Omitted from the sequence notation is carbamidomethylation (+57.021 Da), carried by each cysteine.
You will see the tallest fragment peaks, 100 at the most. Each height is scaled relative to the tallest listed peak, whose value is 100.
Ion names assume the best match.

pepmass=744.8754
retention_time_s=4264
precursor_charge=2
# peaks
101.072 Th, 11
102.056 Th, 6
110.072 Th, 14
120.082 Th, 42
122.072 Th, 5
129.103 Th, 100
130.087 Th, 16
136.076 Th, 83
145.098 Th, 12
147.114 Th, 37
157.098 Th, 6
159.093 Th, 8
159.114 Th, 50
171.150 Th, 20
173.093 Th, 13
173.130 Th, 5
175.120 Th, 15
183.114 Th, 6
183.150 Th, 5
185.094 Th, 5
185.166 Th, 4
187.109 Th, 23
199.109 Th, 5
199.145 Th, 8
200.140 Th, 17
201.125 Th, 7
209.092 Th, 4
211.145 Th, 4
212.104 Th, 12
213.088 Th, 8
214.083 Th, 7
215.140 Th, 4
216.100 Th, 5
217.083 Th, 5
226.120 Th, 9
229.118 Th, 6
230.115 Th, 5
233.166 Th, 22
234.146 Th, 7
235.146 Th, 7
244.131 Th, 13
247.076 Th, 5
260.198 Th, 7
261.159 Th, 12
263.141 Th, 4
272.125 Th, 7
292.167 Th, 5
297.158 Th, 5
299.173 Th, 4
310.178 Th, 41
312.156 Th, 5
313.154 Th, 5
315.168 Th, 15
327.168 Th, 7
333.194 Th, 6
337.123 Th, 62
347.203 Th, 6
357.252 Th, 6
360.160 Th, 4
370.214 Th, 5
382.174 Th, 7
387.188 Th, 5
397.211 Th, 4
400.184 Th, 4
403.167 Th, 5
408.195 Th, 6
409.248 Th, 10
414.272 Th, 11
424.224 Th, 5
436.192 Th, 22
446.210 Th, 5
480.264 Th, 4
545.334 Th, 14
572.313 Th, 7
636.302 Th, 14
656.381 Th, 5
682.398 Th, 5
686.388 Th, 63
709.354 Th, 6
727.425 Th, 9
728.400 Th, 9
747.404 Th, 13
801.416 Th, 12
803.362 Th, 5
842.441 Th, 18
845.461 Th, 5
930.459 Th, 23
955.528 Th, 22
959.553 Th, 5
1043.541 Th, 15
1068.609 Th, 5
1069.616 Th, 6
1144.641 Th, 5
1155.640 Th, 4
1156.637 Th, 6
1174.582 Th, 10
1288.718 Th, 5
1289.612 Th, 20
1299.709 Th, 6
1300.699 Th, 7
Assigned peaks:
* 175.12 = y1+
* 347.20 = y3+
* 686.39 = y6+
* 801.42 = y7+
* 930.46 = y8+
* 1043.54 = y9+
* 1174.58 = y10+
* 1289.61 = y11+
* 709.35 = y12++
* 200.14 = b2+
* 315.17 = b3+
* 446.21 = b4+
* 803.36 = b7+
* 636.30 = y11-H2O++
* 183.11 = b2-NH3+
* 297.16 = b3-H2O+
* 102.06 = imm. E
Best match: AKDMLEDPLETAR (confident)
Mods: none | Calculated mass: 1487.7290 Da | Error: +4.9 ppm | From protein: Lipoyl synthase, mitochondrial (LAB5, P0CH67) | Protein positions: 58-70 | Protein's organism: Candida albicans
Likely interfering peptide: SVGSSIIDANQGPIK, 2+, precursor 743.40. Ions: y1+ 147.11, b2+ 187.11, b3+ 244.13, y2+ 260.20, y3+ 357.25, y4+ 414.27, y6+ 656.38, y8+ 842.44, y9+ 955.53, y10+ 1068.61, y11+ 1155.64

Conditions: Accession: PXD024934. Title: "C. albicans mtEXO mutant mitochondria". The sample is from Candida albicans. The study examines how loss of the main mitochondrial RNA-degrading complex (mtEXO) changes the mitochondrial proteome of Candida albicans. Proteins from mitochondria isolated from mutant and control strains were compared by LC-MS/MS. Sample details: material: isolated mitochondria; extract: FASP trypsin digest. Cleavage enzyme: trypsin. The measurements used LTQ Orbitrap Elite as the mass spectrometer and HCD for fragmentation.